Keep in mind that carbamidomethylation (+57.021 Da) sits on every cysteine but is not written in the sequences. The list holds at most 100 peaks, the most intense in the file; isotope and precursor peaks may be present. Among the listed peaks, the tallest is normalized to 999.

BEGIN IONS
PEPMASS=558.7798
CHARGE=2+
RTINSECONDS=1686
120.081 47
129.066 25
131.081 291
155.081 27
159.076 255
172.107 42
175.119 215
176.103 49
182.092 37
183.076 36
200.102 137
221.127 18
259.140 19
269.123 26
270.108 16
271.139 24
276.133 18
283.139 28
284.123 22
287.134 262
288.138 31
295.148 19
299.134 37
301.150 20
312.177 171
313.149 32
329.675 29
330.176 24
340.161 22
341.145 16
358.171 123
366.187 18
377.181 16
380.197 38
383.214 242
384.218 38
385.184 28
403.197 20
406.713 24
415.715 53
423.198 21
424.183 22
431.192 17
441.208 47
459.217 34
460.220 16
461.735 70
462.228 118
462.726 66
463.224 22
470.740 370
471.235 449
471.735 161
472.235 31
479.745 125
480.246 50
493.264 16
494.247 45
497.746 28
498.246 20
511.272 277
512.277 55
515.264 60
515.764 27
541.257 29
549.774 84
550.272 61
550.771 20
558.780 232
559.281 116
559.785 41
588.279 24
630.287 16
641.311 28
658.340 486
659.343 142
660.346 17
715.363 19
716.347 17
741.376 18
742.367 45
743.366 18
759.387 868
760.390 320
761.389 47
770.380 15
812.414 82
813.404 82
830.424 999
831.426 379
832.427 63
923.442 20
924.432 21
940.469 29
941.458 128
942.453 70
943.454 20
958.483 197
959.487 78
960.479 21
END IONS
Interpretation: SAQATFQAHR [high]
Modifications: none
Monoisotopic mass: 1115.5472 Da
Precursor mass error: -1.9 ppm
Share of listed intensity explained: 91%
Bonds covered: 9 of 9
Protein match: Arfaptin-2 (ARFIP2, P53365)
Location: 260-269
Organism: Homo sapiens
Precursor neutral mass: 1115.545 Da
Residues the ladder does not order: none
Annotation: 120.081 F immonium, 131.081 a2, 159.076 b2, 172.107 int(AQ-CO), 175.119 y1, 200.102 int(AQ), 259.140 a3, 269.123 b3-H2O, 270.108 b3-NH3, 271.139 int(AQA), 276.133 int(FQ), 283.139 int(QAT-H2O), 287.134 b3, 288.138 b3 iso1, 295.148 y2-NH3, 301.150 int(QAT), 312.177 y2, 329.675 y5^2, 330.176 a4, 340.161 b4-H2O, 341.145 b4-NH3, 358.171 b4, 366.187 y3-NH3, 377.181 int(TFQ), 380.197 y6^2, 383.214 y3, 384.218 y3 iso1, 406.713 y7-H2O^2, 415.715 y7^2, 441.208 b5-H2O, 459.217 b5, 460.220 b5 iso1, 470.740 y8-H2O^2, 471.235 y8-NH3^2, 471.735 y8-NH3^2 iso1, 472.235 y8-NH3^2 iso2, 479.745 y8^2, 480.246 y8^2 iso1, 493.264 y4-H2O, 494.247 y4-NH3, 511.272 y4, 512.277 y4 iso1, 515.264 y9^2, 515.764 y9^2 iso1, 549.774 parent-H2O^2, 550.272 parent-H2O^2 iso1, 550.771 parent-H2O^2 iso2, 558.780 parent^2, 559.281 parent^2 iso1, 559.785 parent^2 iso2, 588.279 b6-H2O, 641.311 y5-NH3, 658.340 y5, 659.343 y5 iso1, 660.346 y5 iso2, 741.376 y6-H2O, 742.367 y6-NH3, 743.366 y6-NH3 iso1, 759.387 y6, 760.390 y6 iso1, 761.389 y6 iso2, 812.414 y7-H2O, 813.404 y7-NH3, 830.424 y7, 831.426 y7 iso1, 832.427 y7 iso2, 924.432 b9-H2O, 940.469 y8-H2O, 941.458 y8-NH3, 942.453 y8-NH3 iso1, 943.454 y8-NH3 iso2, 958.483 y8, 959.487 y8 iso1

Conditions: Biological source: Homo sapiens. Peptides were fragmented with HCD.